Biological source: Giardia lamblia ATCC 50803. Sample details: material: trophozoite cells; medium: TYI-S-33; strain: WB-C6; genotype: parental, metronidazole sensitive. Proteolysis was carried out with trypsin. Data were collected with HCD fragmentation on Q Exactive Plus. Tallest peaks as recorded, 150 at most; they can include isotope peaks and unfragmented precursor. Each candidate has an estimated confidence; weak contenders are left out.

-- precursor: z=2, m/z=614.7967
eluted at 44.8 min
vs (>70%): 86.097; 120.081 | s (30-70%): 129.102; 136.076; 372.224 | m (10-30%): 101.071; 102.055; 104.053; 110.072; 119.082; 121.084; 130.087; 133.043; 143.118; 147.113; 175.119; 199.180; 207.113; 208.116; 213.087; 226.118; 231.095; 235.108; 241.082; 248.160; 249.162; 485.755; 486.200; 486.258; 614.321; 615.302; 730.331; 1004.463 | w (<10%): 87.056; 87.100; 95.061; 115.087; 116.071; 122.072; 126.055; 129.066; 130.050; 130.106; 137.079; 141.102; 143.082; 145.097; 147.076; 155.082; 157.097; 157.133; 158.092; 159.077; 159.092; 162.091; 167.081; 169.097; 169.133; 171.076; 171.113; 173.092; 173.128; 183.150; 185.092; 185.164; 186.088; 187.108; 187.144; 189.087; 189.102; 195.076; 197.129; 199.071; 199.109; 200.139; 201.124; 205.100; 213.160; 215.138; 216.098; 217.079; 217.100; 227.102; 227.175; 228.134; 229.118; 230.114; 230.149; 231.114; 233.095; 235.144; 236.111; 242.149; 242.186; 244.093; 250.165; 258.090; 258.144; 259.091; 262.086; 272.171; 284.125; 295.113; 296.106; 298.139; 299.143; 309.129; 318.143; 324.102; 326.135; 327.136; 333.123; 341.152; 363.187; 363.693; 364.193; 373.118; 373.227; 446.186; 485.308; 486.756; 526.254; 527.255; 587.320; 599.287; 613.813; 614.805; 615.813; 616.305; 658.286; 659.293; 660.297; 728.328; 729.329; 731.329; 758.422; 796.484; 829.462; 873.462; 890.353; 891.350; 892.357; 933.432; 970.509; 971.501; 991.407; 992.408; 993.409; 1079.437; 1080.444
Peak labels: 147.113 y1, 372.224 y3, 485.308 y4, 758.422 y6, 970.509 y8, 485.755 y8^2, 259.091 b2, 129.102 y1-H2O, 130.087 y1-NH3, 258.144 y2-NH3, 241.082 b2-H2O, 102.055 a1, 231.095 a2, 373.118 int. PDC(+57.02), 486.200 int. PDC(+57.02)I, 599.287 int. PDC(+57.02)II, 86.097 imm(L/I), 101.071 imm(Q), 133.043 imm(C(cam)), 87.100 imm(L/I) iso1, 130.106 y1-H2O iso1, 373.227 y3 iso1, 486.258 y8^2 iso1, 486.756 y8^2 iso2
Best candidate: EEPDC(+57.02)IIPQK
ID confidence: high, 99%
Next best: nothing close
Mods: carbamidomethylation on C5; Share of listed intensity explained: 31%; Backbone bonds with an ion: 5 of 9; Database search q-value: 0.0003